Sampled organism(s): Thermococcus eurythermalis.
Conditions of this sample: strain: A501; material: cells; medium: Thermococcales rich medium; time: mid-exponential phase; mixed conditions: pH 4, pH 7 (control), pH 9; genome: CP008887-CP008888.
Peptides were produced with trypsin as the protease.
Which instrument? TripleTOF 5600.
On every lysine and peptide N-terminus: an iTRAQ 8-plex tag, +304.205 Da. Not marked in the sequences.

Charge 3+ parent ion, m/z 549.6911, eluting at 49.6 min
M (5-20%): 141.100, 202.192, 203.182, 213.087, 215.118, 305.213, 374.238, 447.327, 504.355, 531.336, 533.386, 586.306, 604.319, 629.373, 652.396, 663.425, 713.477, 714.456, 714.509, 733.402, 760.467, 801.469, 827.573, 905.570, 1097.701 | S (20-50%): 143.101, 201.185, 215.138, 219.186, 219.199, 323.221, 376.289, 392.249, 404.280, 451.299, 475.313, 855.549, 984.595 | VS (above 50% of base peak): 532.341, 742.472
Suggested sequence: VAGPILELVK [99%]
PTMs: only the fixed ones; Error: -4.7 ppm; Intensity explained: 51%; From protein: Nucleotidyltransferase (TEU_09165, A0A097QVI8); Location: 17-26; Taxon: Thermococcus eurythermalis; Stretches of unproven order: none
Interpreted peaks: 305.213 tag ion; 376.289 a1; 404.280 b1; 447.327 a2; 451.299 y1; 475.313 b2; 504.355 a3; 532.341 b3; 629.373 b4; 742.472 b5; 855.549 b6; 905.570 y5; 984.595 b7; 1097.701 b8